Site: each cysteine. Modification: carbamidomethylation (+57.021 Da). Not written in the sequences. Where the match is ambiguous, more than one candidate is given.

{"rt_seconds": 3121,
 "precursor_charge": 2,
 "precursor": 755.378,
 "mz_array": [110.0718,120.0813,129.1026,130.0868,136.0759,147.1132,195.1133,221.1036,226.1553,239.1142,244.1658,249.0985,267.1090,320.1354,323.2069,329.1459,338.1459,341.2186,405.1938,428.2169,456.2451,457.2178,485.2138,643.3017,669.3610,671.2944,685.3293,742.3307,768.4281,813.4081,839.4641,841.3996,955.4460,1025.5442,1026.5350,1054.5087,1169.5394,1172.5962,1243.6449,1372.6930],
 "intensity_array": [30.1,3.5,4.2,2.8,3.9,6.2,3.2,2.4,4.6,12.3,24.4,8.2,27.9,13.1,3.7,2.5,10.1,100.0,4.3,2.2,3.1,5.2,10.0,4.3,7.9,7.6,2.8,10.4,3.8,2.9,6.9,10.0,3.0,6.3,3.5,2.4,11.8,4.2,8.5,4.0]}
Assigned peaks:
y1 +K 147.1132
y2 +P 244.1658
y3 +P 341.2186
y4 +D 456.2451
y7 +GGV 669.3610
y8 +V 768.4281
y9 +A 839.4641
y10 +W 1025.5442
y12 +AF 1243.6449
y13 +E 1372.6930
b2 +HE 267.1090
b3 +A 338.1459
b4 +F 485.2138
b5 +W 671.2944
b6 +A 742.3307
b7 +V 841.3996
b9 +GG 955.4460
b10 +V 1054.5087
b11 +D 1169.5394
y1-H2O 129.1026
y1-NH3 130.0868
y2-H2O 226.1553
y3-H2O 323.2069
b2-H2O 249.0985
b3-H2O 320.1354
a2 239.1142
a4 457.2178
a5 643.3017
a7 813.4081
internal PP 195.1133
internal GGVD 329.1459
internal AFW 405.1938
imm H 110.0718
imm F 120.0813
Possible sequences:
1. HEAFWAVGGVDPPK - almost certain
PTMs: none | Elemental formula: C71H100N18O19 | Share of listed intensity explained: 95% | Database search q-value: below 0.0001 | Protein: GH05406p (mRpS30, Q9VXP3) | Measured neutral mass: 1508.741 Da | Order taken from the database: none

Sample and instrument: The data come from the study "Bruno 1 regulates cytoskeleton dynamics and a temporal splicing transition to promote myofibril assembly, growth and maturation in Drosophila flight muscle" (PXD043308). The biological source of the sample is Drosophila melanogaster. Conditions of this sample: material: flight muscle. Protease: trypsin. Tandem mass spectra were obtained on Q Exactive HF by means of HCD fragmentation.